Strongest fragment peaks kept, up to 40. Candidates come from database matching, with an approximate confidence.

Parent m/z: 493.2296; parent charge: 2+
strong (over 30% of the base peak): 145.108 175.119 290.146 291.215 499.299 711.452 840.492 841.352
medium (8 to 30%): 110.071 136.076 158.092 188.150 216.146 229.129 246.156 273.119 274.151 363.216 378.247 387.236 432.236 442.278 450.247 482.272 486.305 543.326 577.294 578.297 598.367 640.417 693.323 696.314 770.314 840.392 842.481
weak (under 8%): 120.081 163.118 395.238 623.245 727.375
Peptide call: [iTRAQ4plex]-AFSMDDR
Est. probability: 99%
Alternative assignments: none
Monoisotopic mass: 984.4457 Da | Precursor mass error: -1.0 ppm | Matched intensity: 38% | Cleavages seen: 5 of 6 | Species: Mus musculus | Residues whose order the peaks leave open: M4-D5
Explained peaks:
- y1, 175.119
- y2, 290.146
- y5, 623.245
- y6, 770.314
- b1, 216.146
- b2, 363.216
- b3, 450.247
- b5, 696.314
- y1-NH3, 158.092
- y2-NH3, 273.119
- b3-H2O, 432.236
- a1, 188.150
- Imm-F, 120.081
- intact tag, 145.108

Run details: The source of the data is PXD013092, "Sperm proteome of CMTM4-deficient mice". The sample was obtained from Mus musculus. Sample details: material: sperm; itraq mix: Cmtm4 knockout and wild type. The proteins had been digested by trypsin. Mass spectrometer used: Q Exactive.